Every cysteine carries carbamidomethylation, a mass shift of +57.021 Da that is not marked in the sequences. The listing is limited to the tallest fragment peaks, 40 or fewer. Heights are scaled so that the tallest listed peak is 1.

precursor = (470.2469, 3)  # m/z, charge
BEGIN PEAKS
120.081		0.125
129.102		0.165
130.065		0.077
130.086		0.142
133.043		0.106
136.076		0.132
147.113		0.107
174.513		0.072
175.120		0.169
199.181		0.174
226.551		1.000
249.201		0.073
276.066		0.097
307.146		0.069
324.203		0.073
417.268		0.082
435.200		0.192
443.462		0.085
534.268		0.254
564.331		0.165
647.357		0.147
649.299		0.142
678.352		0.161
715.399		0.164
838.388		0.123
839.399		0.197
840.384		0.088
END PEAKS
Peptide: YRDVILDVCQK
Confidence in the match: very high
Competing matches: none close
Mods: only the fixed ones | Elemental formula: C61H101N17O19S | Monoisotopic mass: 1407.7180 Da | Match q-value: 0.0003 | Precursor neutral mass: 1407.719 Da | Order not fixed by the main ion series: Y1-D3, D7-Q10
Ions assigned: 129.102 y1-H2O, 130.086 y1-NH3, 133.043 imm C(cam), 136.076 imm Y, 147.113 y1, 435.200 b3, 534.268 b4, 647.357 b5, 649.299 y5

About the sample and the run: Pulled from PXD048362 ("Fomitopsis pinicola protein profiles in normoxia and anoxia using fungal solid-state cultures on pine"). Taxonomy: Fomitopsis pinicola. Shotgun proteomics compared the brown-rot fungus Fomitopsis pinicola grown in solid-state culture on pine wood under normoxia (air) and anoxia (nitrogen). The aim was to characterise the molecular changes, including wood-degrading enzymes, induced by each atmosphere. For digestion, trypsin was used. Instrument | Orbitrap Exploris 480.